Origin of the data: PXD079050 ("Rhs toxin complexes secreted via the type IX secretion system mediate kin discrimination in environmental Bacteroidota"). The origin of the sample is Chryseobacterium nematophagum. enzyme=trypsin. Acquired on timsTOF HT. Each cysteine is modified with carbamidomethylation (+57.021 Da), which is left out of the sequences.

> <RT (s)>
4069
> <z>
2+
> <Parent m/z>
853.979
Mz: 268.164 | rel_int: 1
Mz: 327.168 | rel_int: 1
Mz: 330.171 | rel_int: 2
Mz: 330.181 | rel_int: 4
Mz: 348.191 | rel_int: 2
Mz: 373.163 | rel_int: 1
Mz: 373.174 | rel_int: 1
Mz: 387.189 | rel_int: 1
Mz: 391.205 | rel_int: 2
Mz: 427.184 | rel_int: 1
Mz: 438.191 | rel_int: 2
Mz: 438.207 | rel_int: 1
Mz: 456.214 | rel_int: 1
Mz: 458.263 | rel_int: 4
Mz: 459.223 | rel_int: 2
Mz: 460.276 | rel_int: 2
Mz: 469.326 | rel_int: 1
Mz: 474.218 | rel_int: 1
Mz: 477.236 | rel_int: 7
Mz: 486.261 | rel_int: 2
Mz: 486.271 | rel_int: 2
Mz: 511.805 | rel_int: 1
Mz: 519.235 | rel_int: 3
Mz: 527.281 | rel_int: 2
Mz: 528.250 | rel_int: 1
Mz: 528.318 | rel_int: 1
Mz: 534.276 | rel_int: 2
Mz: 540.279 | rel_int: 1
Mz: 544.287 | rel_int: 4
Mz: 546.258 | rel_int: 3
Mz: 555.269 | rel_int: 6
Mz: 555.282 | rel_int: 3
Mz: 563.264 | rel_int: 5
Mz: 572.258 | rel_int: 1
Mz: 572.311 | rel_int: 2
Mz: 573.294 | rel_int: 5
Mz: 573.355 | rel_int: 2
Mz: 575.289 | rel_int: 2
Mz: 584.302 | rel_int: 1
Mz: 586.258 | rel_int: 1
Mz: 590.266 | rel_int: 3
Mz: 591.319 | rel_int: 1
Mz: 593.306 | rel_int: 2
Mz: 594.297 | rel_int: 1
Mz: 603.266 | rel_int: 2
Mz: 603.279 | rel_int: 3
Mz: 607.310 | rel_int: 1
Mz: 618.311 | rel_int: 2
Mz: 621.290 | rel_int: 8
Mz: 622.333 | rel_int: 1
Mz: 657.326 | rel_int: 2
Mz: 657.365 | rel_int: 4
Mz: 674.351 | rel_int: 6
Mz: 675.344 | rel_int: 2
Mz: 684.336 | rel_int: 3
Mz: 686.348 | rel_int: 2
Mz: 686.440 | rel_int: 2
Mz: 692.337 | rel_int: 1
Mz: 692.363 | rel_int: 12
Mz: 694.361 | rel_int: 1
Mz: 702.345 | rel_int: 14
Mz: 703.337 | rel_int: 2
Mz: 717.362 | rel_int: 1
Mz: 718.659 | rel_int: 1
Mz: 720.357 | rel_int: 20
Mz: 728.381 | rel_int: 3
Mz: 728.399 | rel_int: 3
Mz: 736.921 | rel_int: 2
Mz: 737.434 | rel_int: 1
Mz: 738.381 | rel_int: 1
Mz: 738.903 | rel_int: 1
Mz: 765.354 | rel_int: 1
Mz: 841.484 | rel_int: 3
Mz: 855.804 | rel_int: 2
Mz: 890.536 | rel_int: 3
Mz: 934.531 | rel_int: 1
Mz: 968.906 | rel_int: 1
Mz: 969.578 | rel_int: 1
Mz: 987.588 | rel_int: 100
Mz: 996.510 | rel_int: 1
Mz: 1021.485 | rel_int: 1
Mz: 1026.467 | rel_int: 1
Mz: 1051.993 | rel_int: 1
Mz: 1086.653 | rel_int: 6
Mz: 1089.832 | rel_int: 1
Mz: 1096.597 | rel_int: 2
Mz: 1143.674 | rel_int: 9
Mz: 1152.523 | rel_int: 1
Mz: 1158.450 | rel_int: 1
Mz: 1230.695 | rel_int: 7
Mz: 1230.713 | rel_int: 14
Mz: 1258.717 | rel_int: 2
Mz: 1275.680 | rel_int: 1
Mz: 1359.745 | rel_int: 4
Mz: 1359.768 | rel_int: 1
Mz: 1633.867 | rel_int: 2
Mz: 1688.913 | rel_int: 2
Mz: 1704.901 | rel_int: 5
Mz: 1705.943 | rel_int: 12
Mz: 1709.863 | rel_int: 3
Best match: FSLESGVPGFILEAIK (0.99)
Share of listed intensity explained: 60%
Bonds covered: 10 of 15
Measured neutral mass: 1705.943 Da
Residues whose order the peaks leave open: F1-S2, G9-F10, E13-K16
Assignments: 460.276 y4; 573.355 y5; 686.440 y6; 890.536 y8; 987.588 y9; 1086.653 y10; 1143.674 y11; 1230.713 y12; 1359.745 y13; 736.921 y14++; 348.191 b3; 477.236 b4; 621.290 b6; 720.357 b7; 1021.485 b10; 969.578 y9-H2O; 728.399 y14-NH3++; 330.181 b3-H2O; 459.223 b4-H2O; 546.258 b5-H2O; 603.279 b6-H2O; 702.345 b7-H2O; 692.363 a7; 373.174 internal ESGV; 387.189 internal LESG; 528.318 internal PGFIL; 657.365 internal PGFILE